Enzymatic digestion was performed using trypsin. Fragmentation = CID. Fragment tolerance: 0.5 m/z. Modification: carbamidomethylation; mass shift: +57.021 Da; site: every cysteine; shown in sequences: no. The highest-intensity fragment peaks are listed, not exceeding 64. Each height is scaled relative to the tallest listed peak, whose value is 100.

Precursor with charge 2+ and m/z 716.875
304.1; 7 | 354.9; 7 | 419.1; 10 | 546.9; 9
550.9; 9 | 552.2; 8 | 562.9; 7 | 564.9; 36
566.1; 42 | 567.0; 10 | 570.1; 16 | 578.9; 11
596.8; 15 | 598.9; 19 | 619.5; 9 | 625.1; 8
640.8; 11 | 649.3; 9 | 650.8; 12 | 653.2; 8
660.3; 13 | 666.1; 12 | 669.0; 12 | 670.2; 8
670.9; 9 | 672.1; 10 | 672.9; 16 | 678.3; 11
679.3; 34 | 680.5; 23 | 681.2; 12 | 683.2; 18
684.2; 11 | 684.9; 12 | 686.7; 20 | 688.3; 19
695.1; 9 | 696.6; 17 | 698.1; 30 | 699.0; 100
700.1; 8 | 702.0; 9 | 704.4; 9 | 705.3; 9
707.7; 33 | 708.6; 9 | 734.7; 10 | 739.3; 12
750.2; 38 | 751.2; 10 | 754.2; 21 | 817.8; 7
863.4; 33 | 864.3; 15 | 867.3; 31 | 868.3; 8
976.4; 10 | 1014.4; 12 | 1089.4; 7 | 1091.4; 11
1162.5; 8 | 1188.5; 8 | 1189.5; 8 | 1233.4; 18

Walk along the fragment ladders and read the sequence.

Given a precursor m/z of 716.875 and a charge of 2+, the neutral mass equals 1431.735 Da.

y ladder (C-terminus first), start = water + proton (19.018):
y2 304.1: +285.1 = tentatively E + R, or V + W, order unknown
y3 419.1: +115.0 = D
y4 566.1: +147.0 = F
y5 679.3: +113.2 = L/I
y6 750.2: +70.9 = A
y7 863.4: +113.2 = L/I
y8 976.4: +113.0 = L/I
y9 1091.4: +115.0 = D
y10 1162.5: +71.1 = A
y11 1233.4: +70.9 = A
Whole peptide (MH+) minus the last y ion: 199.3 = tentatively A + K/Q, order unknown

b series (read from the N-terminus; start 1.007, a proton):
b 570.1: +569.1 = a stretch of undetermined residues
b 683.2: +113.1 = L/I
b 754.2: +71.0 = A
b 867.3: +113.1 = L/I
b 1014.4: +147.1 = F
Difference between MH+ less water and the last b ion: 400.3 = a stretch of undetermined residues

From these steps alone: [199.3]AADLLALFD[285.1]. Read L as L or I.

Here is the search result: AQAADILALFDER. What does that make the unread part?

AQ accounts for the 199.3 gap (calc. 199.096).
ER accounts for the 285.1 gap (calc. 285.144).
The whole peptide comes to 1431.736 Da, against 1431.735 measured.

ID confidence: secure, 99%
Interpreted peaks: 304.1 (y2) | 419.1 (y3) | 552.2 (b6-H2O) | 566.1 (y4) | 567.0 (y4 13C) | 570.1 (b6) | 679.3 (y5) | 681.2 (y12²⁺) | 683.2 (b7) | 684.2 (b7 13C) | 707.7 (parent-H2O²⁺) | 750.2 (y6) | 751.2 (y6 13C) | 754.2 (b8) | 863.4 (y7) | 864.3 (y7 13C) | 867.3 (b9) | 868.3 (b9 13C) | 976.4 (y8) | 1014.4 (b10) | 1091.4 (y9) | 1162.5 (y10) | 1233.4 (y11)